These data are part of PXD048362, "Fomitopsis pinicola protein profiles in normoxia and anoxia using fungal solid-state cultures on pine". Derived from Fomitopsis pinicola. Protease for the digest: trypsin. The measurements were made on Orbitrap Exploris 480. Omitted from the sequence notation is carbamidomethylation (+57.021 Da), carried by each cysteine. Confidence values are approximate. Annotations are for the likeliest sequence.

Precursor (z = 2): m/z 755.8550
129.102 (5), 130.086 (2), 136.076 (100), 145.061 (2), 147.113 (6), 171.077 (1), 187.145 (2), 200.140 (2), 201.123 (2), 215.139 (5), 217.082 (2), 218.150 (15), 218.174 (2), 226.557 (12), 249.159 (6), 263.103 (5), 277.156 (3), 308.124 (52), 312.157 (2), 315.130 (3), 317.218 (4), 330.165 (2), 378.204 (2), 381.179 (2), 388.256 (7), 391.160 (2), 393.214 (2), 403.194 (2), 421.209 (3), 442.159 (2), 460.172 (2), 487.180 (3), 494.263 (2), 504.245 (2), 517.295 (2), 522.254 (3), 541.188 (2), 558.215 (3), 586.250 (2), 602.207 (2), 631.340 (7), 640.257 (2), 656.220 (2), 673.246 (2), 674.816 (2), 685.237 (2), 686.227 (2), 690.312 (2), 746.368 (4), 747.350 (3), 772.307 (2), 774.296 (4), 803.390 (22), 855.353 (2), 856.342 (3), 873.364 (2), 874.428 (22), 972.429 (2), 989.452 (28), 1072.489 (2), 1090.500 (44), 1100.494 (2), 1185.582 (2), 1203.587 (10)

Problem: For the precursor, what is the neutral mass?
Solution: The calculation (m/z − 1.00728) × 2 returns 1509.695 Da.

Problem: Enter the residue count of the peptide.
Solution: Number of residues: 15.

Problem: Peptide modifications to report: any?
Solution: No reportable modification.

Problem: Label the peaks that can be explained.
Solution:
147.113,y(1)
218.150,y(2)
317.218,y(3)
388.256,y(4)
517.295,y(5)
631.340,y(6)
746.368,y(7)
803.390,y(8)
874.428,y(9)
989.452,y(10)
1090.500,y(11)
1203.587,y(12)
145.061,b(2)
308.124,b(3)
421.209,b(4)
522.254,b(5)
129.102,y(1)-H2O
130.086,y(1)-NH3
200.140,y(2)-H2O
201.123,y(2)-NH3
972.429,y(10)-NH3
1072.489,y(11)-H2O
1185.582,y(12)-H2O
674.816,y(13)-H2O 2+
403.194,b(4)-H2O
504.245,b(5)-H2O
690.312,b(7)-H2O
393.214,a(4)
494.263,a(5)
187.145,internal LT-CO
215.139,internal LT
217.082,internal TD
249.159,internal YL-CO
277.156,internal YL
312.157,internal LTD-H2O
315.130,internal NEA
330.165,internal LTD
378.204,internal YLT
136.076,imm. Y

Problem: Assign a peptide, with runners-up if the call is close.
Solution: SGYLTDAGDNEAVAK, probability 0.99

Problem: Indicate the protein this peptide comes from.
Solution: Glycosyltransferase family 4 protein (DAEQUDRAFT_761581, A0A165TYH1, Daedalea quercina), residues 633 to 647; it is shared, with other genes numbering 1.

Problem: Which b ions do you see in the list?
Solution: b2, b3, b4 and b5.